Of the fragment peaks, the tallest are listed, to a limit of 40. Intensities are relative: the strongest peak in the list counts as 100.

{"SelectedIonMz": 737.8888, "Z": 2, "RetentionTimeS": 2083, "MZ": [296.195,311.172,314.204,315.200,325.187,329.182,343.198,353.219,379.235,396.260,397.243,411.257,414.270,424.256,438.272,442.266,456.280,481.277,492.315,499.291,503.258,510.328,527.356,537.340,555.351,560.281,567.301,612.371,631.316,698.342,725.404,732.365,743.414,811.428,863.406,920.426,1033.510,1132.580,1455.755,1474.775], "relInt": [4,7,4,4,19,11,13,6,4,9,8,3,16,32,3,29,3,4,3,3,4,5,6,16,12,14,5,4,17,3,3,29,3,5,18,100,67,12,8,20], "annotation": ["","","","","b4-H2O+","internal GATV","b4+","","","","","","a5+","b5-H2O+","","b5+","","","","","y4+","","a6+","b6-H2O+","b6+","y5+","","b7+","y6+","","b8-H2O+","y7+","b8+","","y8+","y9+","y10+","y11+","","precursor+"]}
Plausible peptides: {"LGATVIGMTAGNVDR": 0.99}
Formula: C61H107N19O21S | Share of listed intensity explained: 83% | Bond coverage: 8 of 14 | Source protein: thioredoxin-dependent peroxiredoxin (CCNA_01745, A0A0H3C7B2) | Residues the ladder does not order: L1-T4, N12-R15

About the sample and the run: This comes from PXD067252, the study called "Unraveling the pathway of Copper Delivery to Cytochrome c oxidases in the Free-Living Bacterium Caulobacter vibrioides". Sample source (organism): Caulobacter vibrioides NA1000. Sample details: strain: NA1000; material: whole cells. Digestion was done with trypsin. MS used: timsTOF Pro.